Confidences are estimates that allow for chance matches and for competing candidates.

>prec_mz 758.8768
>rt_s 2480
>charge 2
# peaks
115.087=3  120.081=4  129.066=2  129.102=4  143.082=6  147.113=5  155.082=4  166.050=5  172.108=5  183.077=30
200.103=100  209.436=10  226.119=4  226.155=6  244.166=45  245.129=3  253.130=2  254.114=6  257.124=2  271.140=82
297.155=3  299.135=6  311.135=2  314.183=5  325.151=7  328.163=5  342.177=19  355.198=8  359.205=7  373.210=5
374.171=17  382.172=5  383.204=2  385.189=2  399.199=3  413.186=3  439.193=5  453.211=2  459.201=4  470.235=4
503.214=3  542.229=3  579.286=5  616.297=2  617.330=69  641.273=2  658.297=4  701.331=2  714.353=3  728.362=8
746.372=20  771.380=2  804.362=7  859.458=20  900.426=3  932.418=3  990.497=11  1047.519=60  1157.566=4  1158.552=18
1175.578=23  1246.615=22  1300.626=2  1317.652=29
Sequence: AQAAQGMIEPFEPK (confidence 99%)
Molecular formula: C67H105N17O21S
Calculated monoisotopic mass: 1515.7392 Da
Backbone bonds with an ion: 11 of 13
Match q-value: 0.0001
Protein: Sll1258 protein (sll1258, P74073)
Protein positions: 10-23
Species: Synechocystis sp.
Neutral mass: 1515.739 Da
Ions assigned: b2 = 200.10; b3 = 271.14; y5 = 617.33; y9 = 1047.52; y2 = 244.17; b2-NH3 = 183.08; y12 = 1317.65; y10 = 1175.58; y11 = 1246.62; y6 = 746.37; y7 = 859.46; b4 = 342.18; y10-NH3 = 1158.55; int EPF = 374.17; y8 = 990.50; y6-H2O = 728.36; y3-H2O = 355.20; b4-NH3 = 325.15; b3-NH3 = 254.11; int AA = 143.08; y2-H2O = 226.16; int AAQG = 328.16; y10-H2O++ = 579.29; a2 = 172.11; a4 = 314.18; y3 = 373.21; y1 = 147.11; y1-H2O = 129.10; b5 = 470.24; y10-H2O = 1157.57; b7 = 658.30; Imm-F = 120.08; int AA-CO = 115.09; int QAAQ = 399.20; b9 = 900.43; int EPFE = 503.21; int PF = 245.13; y13-H2O++ = 714.35; int AQG = 257.12; b7-NH3 = 641.27; y12-NH3 = 1300.63; b3-H2O = 253.13; b5-NH3 = 453.21; b8 = 771.38

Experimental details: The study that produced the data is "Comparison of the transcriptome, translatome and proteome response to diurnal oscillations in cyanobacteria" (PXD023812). Sample source (organism): Synechocystis sp. PCC 6803 substr. GT-I. Recorded for this sample: strain: PCC 6803 substrain GT-I; material: cells; medium: BG-11; setting: turbidostat photobioreactor, artificial day-night light regime, 7% CO2. Digest: trypsin. Instrument: Q Exactive HF, HCD.